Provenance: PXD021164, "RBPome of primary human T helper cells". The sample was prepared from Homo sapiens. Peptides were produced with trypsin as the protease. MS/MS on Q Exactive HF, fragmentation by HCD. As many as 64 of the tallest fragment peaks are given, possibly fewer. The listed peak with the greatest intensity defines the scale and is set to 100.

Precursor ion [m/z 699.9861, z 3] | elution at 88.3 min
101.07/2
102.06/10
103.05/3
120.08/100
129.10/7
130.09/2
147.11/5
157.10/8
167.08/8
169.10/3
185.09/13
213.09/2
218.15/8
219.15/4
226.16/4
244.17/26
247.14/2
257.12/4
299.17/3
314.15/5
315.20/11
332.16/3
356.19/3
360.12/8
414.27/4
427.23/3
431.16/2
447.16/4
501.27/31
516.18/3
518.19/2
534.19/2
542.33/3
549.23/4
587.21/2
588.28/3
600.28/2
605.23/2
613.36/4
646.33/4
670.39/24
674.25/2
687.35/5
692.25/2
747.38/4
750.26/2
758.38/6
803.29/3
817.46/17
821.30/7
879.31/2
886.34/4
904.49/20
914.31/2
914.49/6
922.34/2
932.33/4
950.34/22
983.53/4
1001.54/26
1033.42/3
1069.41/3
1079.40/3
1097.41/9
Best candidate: APDM[Oxidation]SSSEEFPSFGAQVAPK
Confidence: 99%
Alternatives: none
PTMs: oxidation on M4
Elemental formula: C91H136N22O33S
Calculated mass: 2096.9361 Da
Mass error: +0.2 ppm
Matched intensity: 89%
Bonds covered: 17 of 19
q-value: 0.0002
Taxon: Homo sapiens
Precursor neutral mass: 2096.936 Da
Order not shown by the fragments: A1-P2, D3-M4
Matched peaks: {"120.08": "immonium F", "501.27": "y10++", "1001.54": "y10", "244.17": "y2", "670.39": "y7", "950.34": "b9", "904.49": "y9", "817.46": "y8", "185.09": "int. PS", "315.20": "y3", "102.06": "immonium E", "1097.41": "b10", "157.10": "int. PS-CO", "167.08": "int. PS-H2O", "360.12": "int. PDM[Oxidation]", "129.10": "y1-H2O", "821.30": "b8", "147.11": "y1", "314.15": "int. FPS-H2O", "447.16": "int. PDM[Oxidation]S", "613.36": "y6", "414.27": "y4", "932.33": "b9-H2O", "257.12": "int. GAQ", "983.53": "y10-H2O", "747.38": "y14++", "226.16": "y2-H2O", "886.34": "b9-CH4SO", "588.28": "int. PSFGAQ", "542.33": "y5", "1079.40": "b10-H2O", "1069.41": "a10", "332.16": "int. FPS", "356.19": "int. GAQV", "299.17": "int. AQV", "1033.42": "b10-CH4SO", "169.10": "b2", "803.29": "b8-H2O", "674.25": "b7-H2O", "518.19": "b5", "431.16": "b4", "587.21": "b6-H2O", "101.07": "immonium Q", "130.09": "y1-NH3", "534.19": "int. PDM[Oxidation]SS", "922.34": "a9", "213.09": "int. PD", "605.23": "b6", "692.25": "b7"}